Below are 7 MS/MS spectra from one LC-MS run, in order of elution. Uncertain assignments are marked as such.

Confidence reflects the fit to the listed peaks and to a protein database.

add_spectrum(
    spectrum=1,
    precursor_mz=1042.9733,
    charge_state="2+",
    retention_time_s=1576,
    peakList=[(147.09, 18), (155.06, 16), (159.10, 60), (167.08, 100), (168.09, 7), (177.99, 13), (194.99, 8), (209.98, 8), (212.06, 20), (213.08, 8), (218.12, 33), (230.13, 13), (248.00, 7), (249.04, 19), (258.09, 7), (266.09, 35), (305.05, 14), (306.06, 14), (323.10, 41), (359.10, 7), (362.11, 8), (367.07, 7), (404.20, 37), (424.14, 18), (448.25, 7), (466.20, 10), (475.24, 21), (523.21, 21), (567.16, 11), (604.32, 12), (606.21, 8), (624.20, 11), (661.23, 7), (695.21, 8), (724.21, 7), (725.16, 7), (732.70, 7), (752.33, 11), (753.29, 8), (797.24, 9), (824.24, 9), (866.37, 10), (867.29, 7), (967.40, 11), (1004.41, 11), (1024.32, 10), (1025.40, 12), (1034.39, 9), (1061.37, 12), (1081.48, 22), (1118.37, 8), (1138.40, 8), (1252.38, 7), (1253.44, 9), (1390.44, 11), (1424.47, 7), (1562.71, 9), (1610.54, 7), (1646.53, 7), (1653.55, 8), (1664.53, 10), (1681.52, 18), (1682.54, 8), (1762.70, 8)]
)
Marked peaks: nothing assigned
Candidate: no reliable match

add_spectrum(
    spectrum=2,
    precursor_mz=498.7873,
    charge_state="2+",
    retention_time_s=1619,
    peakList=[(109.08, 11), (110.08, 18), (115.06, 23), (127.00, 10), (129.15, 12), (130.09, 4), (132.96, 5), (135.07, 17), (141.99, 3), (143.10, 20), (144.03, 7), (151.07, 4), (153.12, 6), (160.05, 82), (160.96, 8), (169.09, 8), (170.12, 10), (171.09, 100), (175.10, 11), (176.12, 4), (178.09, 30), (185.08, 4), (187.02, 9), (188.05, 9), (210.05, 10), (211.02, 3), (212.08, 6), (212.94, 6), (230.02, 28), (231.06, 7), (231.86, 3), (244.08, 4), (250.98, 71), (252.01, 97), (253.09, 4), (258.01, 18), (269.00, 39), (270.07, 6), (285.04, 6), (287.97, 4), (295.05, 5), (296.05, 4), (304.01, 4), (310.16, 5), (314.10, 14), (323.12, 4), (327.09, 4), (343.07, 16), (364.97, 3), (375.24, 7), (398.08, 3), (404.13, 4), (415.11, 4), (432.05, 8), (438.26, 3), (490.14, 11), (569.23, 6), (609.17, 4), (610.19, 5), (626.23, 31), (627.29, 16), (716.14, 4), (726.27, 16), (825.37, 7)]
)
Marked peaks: y1 +R at 175.10 | y3 +TV at 375.24 | y5 +HD at 627.29 | y5(2+) at 314.10 | y6 +V at 726.27 | y7 +V at 825.37 | b2 +GI at 171.09 | y5-NH3 at 610.19 | b2-H2O at 153.12 | b3-H2O at 252.01 | a2 at 143.10 | H immonium at 110.08
Candidate: GIVVHDTVR isolated at M+1 [high]
Modified residues: none
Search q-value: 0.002

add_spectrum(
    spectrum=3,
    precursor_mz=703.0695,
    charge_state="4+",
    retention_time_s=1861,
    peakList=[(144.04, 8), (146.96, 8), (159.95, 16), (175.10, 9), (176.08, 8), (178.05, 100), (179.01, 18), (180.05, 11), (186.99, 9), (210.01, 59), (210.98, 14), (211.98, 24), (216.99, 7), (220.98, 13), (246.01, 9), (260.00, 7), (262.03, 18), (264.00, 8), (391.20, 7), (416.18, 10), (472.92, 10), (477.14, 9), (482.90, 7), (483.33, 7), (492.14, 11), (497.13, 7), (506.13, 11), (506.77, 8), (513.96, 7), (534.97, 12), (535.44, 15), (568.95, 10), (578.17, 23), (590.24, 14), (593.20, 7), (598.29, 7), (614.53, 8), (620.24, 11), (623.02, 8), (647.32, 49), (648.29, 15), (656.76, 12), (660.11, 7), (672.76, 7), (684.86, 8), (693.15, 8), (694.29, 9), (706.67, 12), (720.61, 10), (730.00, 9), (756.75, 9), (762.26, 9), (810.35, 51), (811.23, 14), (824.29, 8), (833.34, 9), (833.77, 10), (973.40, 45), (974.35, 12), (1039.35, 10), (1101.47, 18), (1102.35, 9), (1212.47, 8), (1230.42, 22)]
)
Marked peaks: nothing assigned
Candidate: no reliable match

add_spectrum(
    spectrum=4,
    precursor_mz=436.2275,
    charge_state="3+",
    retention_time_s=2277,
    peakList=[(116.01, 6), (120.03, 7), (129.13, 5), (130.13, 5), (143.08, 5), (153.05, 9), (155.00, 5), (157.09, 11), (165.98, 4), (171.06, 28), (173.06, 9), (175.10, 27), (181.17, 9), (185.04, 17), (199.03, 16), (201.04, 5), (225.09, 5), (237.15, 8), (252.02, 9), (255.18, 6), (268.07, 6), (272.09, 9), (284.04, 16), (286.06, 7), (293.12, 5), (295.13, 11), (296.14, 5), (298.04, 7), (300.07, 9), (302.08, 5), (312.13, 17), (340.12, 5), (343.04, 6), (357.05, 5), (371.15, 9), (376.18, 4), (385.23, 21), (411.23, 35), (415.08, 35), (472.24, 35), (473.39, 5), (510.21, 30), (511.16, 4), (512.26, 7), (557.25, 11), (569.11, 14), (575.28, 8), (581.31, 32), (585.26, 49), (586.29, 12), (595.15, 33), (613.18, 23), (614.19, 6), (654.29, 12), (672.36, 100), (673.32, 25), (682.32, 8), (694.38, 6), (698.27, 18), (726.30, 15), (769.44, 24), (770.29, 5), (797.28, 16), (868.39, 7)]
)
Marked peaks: y1 +R at 175.10 | y2 +H at 312.13 | y3 +V at 411.23 | y4 +V at 510.21 | y5 +A at 581.31 | y6 +L at 694.38 | b2 +C(pyrocam)R at 300.07 | b3 +D at 415.08 | b4 +P at 512.26 | b5 +T at 613.18 | b6 +L at 726.30 | b7 +A at 797.28 | y1-H2O at 157.09 | y2-NH3 at 295.13 | b5-H2O at 595.15 | a1 at 116.01 | a2 at 272.09 | y4 iso1 at 511.16 | b5 iso1 at 614.19
Candidate: C(pyrocam)RDPTLAVVHR [medium]

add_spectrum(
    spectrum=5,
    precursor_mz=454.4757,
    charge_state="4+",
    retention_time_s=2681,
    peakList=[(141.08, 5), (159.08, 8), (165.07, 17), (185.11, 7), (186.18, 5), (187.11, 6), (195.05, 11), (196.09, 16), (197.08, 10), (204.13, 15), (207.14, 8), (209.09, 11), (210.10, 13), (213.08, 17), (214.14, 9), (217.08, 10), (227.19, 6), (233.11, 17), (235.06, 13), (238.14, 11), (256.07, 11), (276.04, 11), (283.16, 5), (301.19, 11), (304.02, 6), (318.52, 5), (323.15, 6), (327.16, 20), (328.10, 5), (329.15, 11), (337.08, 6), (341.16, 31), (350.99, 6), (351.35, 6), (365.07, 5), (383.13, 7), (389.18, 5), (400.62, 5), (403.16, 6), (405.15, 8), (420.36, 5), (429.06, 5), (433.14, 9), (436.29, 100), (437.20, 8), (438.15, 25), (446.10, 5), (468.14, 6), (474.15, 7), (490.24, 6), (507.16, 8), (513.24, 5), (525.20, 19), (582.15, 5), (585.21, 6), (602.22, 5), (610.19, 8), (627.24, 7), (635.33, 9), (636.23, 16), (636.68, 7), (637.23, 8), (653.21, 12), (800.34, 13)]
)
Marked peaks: y2 +GK at 204.13 | y3 +H at 341.16 | y4 +P at 438.15 | y5 +S at 525.20 | y6 +Q at 653.21 | y6(2+) at 327.16 | y7 +F at 800.34 | y7(2+) at 400.62 | b2 +(cam)-DK at 301.19 | b4 +PD at 513.24 | b5 +N at 627.24 | y3-H2O at 323.15 | y5-H2O at 507.16 | y6-NH3 at 636.23 | b2-H2O at 283.16 | b5-NH3 at 610.19
Candidate: (cam)-DKPDNFQLFQSPHGK [low] or D(cam)KPDNFQLFQSPHGK [very low] or DK(cam)PDNFQLFQSPHGK [very low]
The site of the modification is ambiguous.

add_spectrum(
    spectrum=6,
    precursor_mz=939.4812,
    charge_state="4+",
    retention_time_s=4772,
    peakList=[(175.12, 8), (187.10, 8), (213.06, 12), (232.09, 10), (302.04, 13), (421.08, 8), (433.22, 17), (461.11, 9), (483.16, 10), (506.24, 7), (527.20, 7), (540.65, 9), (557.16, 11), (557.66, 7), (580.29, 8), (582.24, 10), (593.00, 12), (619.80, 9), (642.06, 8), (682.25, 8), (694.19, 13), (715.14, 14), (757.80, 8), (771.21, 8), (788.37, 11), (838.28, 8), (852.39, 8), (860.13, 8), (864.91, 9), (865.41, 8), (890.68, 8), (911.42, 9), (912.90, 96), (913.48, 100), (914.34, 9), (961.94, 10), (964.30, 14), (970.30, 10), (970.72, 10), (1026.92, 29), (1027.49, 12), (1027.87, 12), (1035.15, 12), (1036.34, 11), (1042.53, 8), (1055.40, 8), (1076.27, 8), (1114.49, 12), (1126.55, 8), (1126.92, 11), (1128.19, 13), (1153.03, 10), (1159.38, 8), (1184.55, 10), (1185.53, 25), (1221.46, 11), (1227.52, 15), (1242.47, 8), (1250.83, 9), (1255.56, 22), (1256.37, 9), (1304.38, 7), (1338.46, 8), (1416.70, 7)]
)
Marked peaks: y1 +R at 175.12 | y6 at 771.21 | y12(2+) at 757.80 | y15(2+) +PNV at 912.90 | y16(2+) +D at 970.30 | y17(2+) +L at 1026.92 | y19(2+) +TV at 1126.92 | y21(2+) +C(cam)S at 1250.83 | b3 +(carb)-LYL at 433.22 | b8 at 1042.53 | b9(2+) +A at 557.66 | b10(2+) +A at 593.00 | b11 +A at 1255.56 | y4-H2O at 527.20 | b10 or y9-NH3 at 1184.55 | b11 iso1 at 1256.37
Candidate: (carb)-LYLVRPEQAAAC(cam)STVLDPNVLVTC(cam)NRPEQEIR [medium]

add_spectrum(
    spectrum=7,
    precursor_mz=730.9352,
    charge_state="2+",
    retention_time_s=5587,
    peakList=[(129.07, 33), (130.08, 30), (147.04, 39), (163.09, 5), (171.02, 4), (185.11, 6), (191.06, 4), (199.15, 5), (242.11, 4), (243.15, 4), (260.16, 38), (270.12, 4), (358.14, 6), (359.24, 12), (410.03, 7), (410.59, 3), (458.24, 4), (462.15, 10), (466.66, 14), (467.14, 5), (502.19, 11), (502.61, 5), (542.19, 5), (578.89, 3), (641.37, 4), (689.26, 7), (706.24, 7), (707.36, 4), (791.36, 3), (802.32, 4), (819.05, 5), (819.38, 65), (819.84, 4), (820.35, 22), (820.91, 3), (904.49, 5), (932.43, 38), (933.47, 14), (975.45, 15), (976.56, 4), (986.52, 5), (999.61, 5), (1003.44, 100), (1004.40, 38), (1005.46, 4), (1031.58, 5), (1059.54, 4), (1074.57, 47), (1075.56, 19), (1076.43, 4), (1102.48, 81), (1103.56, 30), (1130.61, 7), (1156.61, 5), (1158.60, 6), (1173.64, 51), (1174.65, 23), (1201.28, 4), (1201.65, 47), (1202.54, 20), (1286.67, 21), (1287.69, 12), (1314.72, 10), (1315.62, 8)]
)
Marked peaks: y1 +K at 147.04 | y2 +L at 260.16 | y3 +V at 359.24 | y4 +V at 458.24 | y9 at 999.61 | b1 +(carb)-F at 191.06 | b3 +DR at 462.15 | b5 +PF at 706.24 | b6 +L at 819.38 | b7 +I at 932.43 | b7(2+) at 466.66 | b8 +A at 1003.44 | b8(2+) at 502.19 | b9 +V at 1102.48 | b10 +V at 1201.65 | b11 +L at 1314.72 | y1-H2O at 129.07 | y2-H2O at 242.11 | b4-NH3 at 542.19 | b5-NH3 at 689.26 | b6-NH3 at 802.32 | b8-NH3 at 986.52 | a1 at 163.09 | a6 at 791.36 | a7 at 904.49 | a8 at 975.45 | a11 at 1286.67 | b5 iso1 at 707.36 | b7 iso1 at 933.47 | b8 iso1 at 1004.40 | b9 iso1 at 1103.56 | b10 iso1 at 1202.54 | b11 iso1 at 1315.62
Candidate: (carb)-FDRPFLIAVVLK [medium]

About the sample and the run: The protein sample was treated with trypsin for digestion. Tandem mass spectra were obtained by HCD. Fragment tolerance: 0.5 m/z.